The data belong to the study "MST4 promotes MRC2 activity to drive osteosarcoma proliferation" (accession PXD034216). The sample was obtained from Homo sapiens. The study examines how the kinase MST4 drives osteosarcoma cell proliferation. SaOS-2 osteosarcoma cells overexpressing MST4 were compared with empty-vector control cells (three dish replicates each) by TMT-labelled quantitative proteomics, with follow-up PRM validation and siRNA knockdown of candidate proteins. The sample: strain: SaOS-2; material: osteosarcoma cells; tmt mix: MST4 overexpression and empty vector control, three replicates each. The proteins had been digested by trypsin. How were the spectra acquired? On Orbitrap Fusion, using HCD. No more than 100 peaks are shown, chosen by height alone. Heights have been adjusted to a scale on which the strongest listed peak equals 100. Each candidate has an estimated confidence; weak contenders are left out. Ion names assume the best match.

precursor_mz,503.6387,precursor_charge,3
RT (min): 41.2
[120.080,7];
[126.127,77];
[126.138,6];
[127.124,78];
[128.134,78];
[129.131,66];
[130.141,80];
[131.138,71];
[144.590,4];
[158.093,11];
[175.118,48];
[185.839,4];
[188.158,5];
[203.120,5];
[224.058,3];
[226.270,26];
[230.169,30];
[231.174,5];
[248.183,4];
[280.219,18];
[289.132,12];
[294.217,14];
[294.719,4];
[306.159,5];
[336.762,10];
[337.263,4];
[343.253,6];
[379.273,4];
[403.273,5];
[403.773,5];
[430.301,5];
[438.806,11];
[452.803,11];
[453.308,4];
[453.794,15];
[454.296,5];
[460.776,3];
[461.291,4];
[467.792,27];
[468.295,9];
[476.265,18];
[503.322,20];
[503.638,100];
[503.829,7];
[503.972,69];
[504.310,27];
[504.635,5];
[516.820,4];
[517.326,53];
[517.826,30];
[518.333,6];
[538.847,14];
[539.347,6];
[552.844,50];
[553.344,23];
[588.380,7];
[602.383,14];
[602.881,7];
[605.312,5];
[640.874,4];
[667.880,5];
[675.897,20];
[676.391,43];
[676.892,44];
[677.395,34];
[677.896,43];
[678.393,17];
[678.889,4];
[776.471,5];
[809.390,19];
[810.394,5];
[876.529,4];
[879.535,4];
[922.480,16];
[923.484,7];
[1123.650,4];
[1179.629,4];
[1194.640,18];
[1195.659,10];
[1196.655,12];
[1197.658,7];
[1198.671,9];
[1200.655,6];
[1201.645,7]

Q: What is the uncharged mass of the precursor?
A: Result 1507.894 Da; calc: (m/z − 1.00728) × 3.

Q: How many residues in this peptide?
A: 9 residues long.

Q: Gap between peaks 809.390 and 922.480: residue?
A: The difference is 113.090, which corresponds to leucine or isoleucine (L/I), residue mass 113.084.

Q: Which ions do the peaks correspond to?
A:
175.118 → y1 +R
306.159 → y2 +M
203.120 → y3(2+) +V
476.265 → y4 +A
605.312 → y5 +E
809.390 → y7 +GF
922.480 → y8 +I
294.217 → b1(2+) +(tmt)-K(tmt)
379.273 → b3(2+) +IG
452.803 → b4(2+) +F
517.326 → b5(2+) +E
552.844 → b6(2+) +A
602.383 → b7(2+) +V
158.093 → y1-NH3
289.132 → y2-NH3
503.638 → precursor(3+)
120.080 → F immonium
230.169 → intact tag
126.127 → tag reporter
127.124 → tag reporter
128.134 → tag reporter
129.131 → tag reporter
130.141 → tag reporter
131.138 → tag reporter
231.174 → intact tag M+1
294.719 → b1(2+) M+1
453.308 → b4(2+) M+1
503.972 → precursor(3+) M+1
504.310 → precursor(3+) M+2
517.826 → b5(2+) M+1
553.344 → b6(2+) M+1
602.881 → b7(2+) M+1
810.394 → y7 M+1
923.484 → y8 M+1

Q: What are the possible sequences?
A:
1) (tmt)-K(tmt)IGFEAVMR | 99%

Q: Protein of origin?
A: Protein transport protein Sec24A (SEC24A, O95486), residues 742 to 750 (other genes whose proteins hold it: 1).

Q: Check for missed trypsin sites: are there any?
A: The count is 1, after K1.

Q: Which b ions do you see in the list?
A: b1, b3, b4, b5, b6 and b7.